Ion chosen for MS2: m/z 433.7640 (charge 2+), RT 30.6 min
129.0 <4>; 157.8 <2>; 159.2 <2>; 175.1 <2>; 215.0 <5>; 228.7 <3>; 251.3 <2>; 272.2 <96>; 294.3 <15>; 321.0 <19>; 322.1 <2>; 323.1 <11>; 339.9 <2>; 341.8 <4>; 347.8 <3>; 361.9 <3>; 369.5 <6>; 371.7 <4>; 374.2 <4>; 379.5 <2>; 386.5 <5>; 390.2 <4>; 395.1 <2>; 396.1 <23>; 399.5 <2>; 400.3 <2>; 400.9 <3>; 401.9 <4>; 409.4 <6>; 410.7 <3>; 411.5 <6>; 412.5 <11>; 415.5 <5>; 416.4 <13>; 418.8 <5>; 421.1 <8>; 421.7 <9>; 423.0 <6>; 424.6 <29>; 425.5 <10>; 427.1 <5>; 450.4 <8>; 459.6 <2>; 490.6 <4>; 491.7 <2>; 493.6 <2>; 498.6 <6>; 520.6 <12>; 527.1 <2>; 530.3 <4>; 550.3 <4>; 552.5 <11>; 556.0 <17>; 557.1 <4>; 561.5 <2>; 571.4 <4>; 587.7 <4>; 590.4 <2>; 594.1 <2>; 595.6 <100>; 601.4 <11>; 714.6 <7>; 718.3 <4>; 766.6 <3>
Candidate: RDLLPPR, less likely
Precursor neutral mass: 865.513 Da
Matched peaks:
mz,ion
595.6,y_5
272.2,b_2 or y_2
369.5,y_3
498.6,b_4

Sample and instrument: The sample analysed here came from Homo sapiens. Experimental condition: strain: PC-3; material: cells; health: lung adenocarcinoma. Protease used: trypsin. Note that the data were acquired on LTQ Orbitrap with CID fragmentation. Fragments were measured at unit resolution, so match them within 0.5 m/z.